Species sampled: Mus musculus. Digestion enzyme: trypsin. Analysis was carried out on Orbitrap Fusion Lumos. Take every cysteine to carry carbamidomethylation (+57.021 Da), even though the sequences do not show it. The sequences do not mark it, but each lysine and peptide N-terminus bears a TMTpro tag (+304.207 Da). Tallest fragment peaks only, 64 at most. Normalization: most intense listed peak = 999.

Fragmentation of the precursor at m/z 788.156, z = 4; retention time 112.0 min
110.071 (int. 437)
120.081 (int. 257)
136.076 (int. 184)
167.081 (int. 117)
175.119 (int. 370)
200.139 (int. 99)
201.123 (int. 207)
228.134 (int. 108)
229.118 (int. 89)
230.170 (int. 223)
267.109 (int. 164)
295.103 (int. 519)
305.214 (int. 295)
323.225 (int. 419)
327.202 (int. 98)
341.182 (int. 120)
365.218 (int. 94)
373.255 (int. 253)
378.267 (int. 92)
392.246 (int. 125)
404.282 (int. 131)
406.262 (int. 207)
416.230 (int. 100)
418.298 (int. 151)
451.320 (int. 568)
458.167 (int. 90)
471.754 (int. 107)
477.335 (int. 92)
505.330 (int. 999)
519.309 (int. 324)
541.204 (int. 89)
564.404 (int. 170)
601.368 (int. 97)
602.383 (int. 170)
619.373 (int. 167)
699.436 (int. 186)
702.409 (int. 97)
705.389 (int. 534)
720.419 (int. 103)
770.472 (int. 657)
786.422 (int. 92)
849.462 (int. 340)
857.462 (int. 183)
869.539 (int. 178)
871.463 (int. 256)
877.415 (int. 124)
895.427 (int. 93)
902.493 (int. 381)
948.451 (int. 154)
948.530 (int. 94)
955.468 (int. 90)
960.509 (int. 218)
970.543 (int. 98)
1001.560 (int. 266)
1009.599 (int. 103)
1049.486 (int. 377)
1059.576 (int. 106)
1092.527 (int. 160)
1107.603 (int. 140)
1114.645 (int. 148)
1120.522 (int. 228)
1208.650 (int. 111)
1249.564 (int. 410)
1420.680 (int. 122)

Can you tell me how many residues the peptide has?
The peptide has 25 residues.

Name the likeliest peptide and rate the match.
SINTEVVACSVDSQFTHLAWINTPR (confident, 99%)

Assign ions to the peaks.
505.330	b2
110.071	H immonium
175.119	y1
849.462	b5
305.214	cleaved tag
120.081	F immonium
857.462	y7
619.373	b3
1092.527	y19-H2O(2+)
1107.603	y9
392.246	b1
1208.650	y10
720.419	b4
970.543	y8
601.368	b3-H2O
702.409	b4-H2O
948.530	b6
786.422	y6
477.335	a2

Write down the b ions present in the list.
b1, b2, b3, b4, b5 and b6.

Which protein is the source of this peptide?
Peroxiredoxin-4 (Prdx4, O08807), residues 143 to 167.

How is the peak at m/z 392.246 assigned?
Peak m/z 392.246 -> b1: the first residue (S), charge 1+.